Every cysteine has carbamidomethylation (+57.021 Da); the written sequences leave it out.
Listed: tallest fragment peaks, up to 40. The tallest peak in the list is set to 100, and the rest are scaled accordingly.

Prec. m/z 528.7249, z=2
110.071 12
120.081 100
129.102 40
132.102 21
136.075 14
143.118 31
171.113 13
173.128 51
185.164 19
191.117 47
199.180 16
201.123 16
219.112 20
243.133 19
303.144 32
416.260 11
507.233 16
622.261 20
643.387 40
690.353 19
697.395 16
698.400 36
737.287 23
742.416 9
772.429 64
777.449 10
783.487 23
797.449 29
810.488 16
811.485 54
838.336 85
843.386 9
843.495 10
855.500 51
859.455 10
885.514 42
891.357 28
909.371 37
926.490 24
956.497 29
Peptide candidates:
1) FATDDGFHF	very strong
PTMs: none
Precursor mass error: +0.4 ppm
Backbone bonds with an ion: 7 of 8
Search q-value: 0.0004
Precursor neutral mass: 1055.435 Da
Order taken from the database: G6-F7
Fragment annotation: 110.071: imm. H, 120.081: imm. F, 191.117: a2, 219.112: b2, 303.144: y2, 507.233: y4, 622.261: y5, 737.287: y6, 838.336: y7, 891.357: b8, 909.371: y8

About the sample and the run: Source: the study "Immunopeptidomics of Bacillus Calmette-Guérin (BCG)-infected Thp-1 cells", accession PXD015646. Recorded for this sample: organism: Homo sapiens infected with Mycobacterium bovis BCG; strain: THP-1; material: macrophage-like cells (PMA-differentiated); treatment: infection with BCG-GFP; extract: HLA class I-bound peptides (W6/32 immunoprecipitation); fraction: pooled odd HPLC fractions. Which protease was used? None; the peptides were measured undigested. Instrument: Orbitrap Fusion Lumos.